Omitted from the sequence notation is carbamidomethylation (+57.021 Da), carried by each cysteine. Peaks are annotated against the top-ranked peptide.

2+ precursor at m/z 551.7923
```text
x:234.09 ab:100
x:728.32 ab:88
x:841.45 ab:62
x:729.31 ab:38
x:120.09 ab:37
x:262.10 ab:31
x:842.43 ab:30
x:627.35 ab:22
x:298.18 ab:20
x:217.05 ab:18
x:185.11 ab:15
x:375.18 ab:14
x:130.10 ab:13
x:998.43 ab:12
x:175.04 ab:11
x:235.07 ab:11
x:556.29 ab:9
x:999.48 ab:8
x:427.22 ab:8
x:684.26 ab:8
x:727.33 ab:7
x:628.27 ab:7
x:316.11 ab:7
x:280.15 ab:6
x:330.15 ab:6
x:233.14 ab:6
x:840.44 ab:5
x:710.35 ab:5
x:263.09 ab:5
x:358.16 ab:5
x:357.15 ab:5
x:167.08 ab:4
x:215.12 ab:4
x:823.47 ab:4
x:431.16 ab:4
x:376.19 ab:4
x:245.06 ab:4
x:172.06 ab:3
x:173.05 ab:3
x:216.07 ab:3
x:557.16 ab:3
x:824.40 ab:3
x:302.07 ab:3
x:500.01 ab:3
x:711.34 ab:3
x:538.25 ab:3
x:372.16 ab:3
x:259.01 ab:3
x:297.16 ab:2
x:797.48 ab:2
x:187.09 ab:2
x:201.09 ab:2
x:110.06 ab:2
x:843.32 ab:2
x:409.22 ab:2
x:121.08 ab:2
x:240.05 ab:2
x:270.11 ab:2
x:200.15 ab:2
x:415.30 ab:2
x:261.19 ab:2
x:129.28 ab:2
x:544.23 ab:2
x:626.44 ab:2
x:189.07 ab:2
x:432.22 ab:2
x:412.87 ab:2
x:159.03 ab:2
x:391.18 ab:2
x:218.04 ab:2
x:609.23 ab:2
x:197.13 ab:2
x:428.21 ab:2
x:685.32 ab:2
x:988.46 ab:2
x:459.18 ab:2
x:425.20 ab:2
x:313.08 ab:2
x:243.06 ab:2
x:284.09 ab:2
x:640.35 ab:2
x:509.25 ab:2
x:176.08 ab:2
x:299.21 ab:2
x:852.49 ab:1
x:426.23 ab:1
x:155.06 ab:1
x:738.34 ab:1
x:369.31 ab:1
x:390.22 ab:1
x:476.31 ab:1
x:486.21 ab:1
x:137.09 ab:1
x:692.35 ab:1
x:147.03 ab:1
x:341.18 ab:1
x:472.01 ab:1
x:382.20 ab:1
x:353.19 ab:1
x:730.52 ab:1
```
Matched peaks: 185.11: y(1) | 298.18: y(2) | 427.22: y(3) | 556.29: y(4) | 627.35: y(5) | 728.32: y(6) | 841.45: y(7) | 262.10: b(2) | 375.18: b(3) | 167.08: y(1)-H2O | 280.15: y(2)-H2O | 409.22: y(3)-H2O | 538.25: y(4)-H2O | 710.35: y(6)-H2O | 823.47: y(7)-H2O | 245.06: b(2)-NH3 | 357.15: b(3)-H2O | 358.16: b(3)-NH3 | 234.09: a(2) | 120.09: immonium F | 376.19: b(3) M+1 | 428.21: y(3) M+1 | 557.16: y(4) M+1 | 628.27: y(5) M+1 | 729.31: y(6) M+1 | 842.43: y(7) M+1
Suggested sequence: NFITAEELR(+10.01) [99%]
Mods: a heavy SILAC label on R9; Elemental formula: C42[13C]6H77N9[15N]4O16; Theoretical neutral mass: 1101.5694 Da; From protein: Alpha-actinin-4 (ACTN4, O43707); Taxon: Homo sapiens

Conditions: Organism of origin: Homo sapiens. The instrument was Orbitrap Fusion. Low-resolution MS/MS; allow 0.5 m/z on fragment masses.